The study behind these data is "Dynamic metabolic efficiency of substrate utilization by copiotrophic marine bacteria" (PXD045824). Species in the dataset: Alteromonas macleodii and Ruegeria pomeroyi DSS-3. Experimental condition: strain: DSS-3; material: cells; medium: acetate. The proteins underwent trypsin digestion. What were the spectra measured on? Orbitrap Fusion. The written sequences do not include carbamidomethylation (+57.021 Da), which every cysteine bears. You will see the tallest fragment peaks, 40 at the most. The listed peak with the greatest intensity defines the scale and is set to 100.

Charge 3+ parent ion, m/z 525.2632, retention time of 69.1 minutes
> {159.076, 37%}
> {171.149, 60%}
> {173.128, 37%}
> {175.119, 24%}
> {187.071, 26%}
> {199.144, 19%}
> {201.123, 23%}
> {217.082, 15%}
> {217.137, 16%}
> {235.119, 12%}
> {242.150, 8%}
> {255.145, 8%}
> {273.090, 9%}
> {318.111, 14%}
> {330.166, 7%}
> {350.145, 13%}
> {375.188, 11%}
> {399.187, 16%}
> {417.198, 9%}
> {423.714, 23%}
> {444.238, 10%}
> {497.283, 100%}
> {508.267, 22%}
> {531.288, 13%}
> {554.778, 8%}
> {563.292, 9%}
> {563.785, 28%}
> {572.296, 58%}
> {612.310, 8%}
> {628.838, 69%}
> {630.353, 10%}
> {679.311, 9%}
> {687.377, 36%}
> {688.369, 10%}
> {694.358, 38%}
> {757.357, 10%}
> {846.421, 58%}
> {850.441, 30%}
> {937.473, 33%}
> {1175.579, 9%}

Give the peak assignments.
175.119: y1 +R
444.238: y7++
508.267: y8++ +Q
572.296: y9++ +Q
628.838: y10++ +L
694.358: y11++ +M
187.071: b2 +DA
318.111: b3 +M
757.357: y6-NH3
563.292: y9-H2O++
563.785: y9-NH3++
159.076: a2

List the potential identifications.
DAMLQQLNAERER
Confidence: 99%

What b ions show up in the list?
b2 and b3.